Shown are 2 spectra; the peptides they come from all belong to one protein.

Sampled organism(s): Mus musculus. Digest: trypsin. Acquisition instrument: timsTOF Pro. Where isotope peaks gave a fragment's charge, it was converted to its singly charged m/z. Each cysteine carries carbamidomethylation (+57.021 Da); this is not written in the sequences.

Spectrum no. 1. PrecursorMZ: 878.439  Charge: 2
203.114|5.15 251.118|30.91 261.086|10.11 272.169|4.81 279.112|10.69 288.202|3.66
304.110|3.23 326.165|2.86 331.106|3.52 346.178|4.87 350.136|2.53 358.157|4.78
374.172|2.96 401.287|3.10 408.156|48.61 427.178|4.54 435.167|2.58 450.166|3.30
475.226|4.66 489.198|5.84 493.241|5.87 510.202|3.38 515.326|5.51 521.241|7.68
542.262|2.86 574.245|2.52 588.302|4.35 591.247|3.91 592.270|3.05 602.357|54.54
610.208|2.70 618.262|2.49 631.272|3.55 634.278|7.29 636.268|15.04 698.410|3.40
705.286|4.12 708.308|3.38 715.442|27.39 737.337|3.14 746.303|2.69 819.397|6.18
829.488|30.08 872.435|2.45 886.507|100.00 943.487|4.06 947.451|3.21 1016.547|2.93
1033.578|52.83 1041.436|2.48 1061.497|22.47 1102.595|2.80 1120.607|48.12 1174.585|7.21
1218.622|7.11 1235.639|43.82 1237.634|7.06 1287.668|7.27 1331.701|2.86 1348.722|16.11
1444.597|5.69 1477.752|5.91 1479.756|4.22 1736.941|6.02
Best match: FMELDSFGNISNILR, 0.99
Assigned peaks: 251.118 [a2], 279.112 [b2], 288.202 [y2], 350.136 [int DSF], 374.172 [int MEL], 401.287 [y3], 408.156 [b3], 489.198 [int MELD], 515.326 [y4], 521.241 [b4], 602.357 [y5], 618.262 [b5-H2O], 636.268 [b5], 698.410 [y6-NH3], 705.286 [b6-H2O], 715.442 [y6], 829.488 [y7], 886.507 [y8], 1016.547 [y9-NH3], 1033.578 [y9], 1041.436 [b9], 1102.595 [y10-H2O], 1120.607 [y10], 1218.622 [y11-NH3], 1235.639 [y11], 1331.701 [y12-NH3], 1348.722 [y12], 1477.752 [y13]

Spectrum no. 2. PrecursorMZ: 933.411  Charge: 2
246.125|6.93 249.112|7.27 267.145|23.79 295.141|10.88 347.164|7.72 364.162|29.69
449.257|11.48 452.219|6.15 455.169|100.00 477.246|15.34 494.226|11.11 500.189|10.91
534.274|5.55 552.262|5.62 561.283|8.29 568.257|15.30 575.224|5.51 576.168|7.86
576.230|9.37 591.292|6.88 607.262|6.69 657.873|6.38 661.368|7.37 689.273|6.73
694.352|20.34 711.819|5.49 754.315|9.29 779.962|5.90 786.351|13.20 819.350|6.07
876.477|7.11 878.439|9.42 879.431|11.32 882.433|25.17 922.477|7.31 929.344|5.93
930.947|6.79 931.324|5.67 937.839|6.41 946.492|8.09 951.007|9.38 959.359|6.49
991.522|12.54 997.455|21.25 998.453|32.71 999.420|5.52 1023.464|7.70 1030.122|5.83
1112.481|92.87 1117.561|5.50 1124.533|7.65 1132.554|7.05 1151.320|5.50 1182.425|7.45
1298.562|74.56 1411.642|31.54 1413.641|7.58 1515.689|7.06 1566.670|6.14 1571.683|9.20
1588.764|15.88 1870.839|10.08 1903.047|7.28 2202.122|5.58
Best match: FFCLWDDSTSLFGDR, 0.99
Assigned peaks: 267.145 [a2], 295.141 [b2], 347.164 [y3], 455.169 [b3], 568.257 [b4], 575.224 [int CLWD], 694.352 [y6], 786.351 [y13++], 882.433 [y8], 997.455 [y9], 1112.481 [y10], 1298.562 [y11], 1411.642 [y12], 1571.683 [y13]

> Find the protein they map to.
EF-hand domain-containing family member C2 (Efhc2, Q9D485).

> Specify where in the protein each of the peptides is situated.
FFCLWDDSTSLFGDR (232-246), FMELDSFGNISNILR (421-435).

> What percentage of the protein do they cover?
The peptides include 30 of the 750 residues of the protein (4%).